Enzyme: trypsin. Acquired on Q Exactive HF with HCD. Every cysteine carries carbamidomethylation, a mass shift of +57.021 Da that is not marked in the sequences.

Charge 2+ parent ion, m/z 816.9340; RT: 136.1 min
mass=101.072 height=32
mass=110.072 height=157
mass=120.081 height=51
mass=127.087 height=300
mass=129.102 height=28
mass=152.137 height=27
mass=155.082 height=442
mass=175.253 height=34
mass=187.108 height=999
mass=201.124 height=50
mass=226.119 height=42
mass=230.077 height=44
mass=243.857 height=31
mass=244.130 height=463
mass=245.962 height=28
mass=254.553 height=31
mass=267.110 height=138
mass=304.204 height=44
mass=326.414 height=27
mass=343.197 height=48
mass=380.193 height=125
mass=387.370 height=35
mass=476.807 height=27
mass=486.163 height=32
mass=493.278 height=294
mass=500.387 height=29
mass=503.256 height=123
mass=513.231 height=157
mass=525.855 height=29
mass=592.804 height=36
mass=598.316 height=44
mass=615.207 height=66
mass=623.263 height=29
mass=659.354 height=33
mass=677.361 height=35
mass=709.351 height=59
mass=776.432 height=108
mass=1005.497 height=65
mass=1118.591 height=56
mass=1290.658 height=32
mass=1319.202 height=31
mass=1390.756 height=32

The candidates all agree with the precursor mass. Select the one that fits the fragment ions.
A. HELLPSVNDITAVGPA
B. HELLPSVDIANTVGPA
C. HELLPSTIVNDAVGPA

A - HELLPSVNDITAVGPA.

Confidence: 99%
Peak assignments: immonium H 110.072, internal-GP-CO 127.087, internal-GP 155.082, y2 187.108, y3-H2O 226.119, internal-ND 230.077, y3 244.130, b2 267.110, y4 343.197, b3 380.193, b4 493.278, b9++ 503.256, internal-PSVND 513.231, b6-H2O 659.354, b6 677.361, b7 776.432, b9 1005.497, b10 1118.591, b12 1290.658